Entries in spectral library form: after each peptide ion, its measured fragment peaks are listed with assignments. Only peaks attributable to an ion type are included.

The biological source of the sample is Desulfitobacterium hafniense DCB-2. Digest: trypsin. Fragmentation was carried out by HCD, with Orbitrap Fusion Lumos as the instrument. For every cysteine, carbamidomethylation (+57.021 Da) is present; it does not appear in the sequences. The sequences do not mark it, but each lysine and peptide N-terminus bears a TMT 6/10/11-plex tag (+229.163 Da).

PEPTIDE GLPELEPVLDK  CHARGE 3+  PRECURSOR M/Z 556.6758
102.056 : 19 (imm(E));
169.135 : 53 (internal PV-CO);
197.130 : 26 (internal PV);
215.141 : 9 (internal EL-CO);
227.104 : 8 (internal PE);
230.172 : 37 (whole tag);
243.136 : 17 (internal EL);
287.194 : 13 (b1);
372.284 : 16 (a2);
376.279 : 55 (y1);
400.279 : 59 (b2);
400.762 : 5 (y5++);
491.307 : 53 (y2);
598.381 : 18 (a4);
604.392 : 89 (y3);
626.376 : 100 (b4);
703.461 : 22 (y4);
711.466 : 14 (a5);
739.461 : 40 (b5);
800.514 : 33 (y5);
840.509 : 16 (a6);
868.504 : 52 (b6)
Confidence in the match: very strong, 99%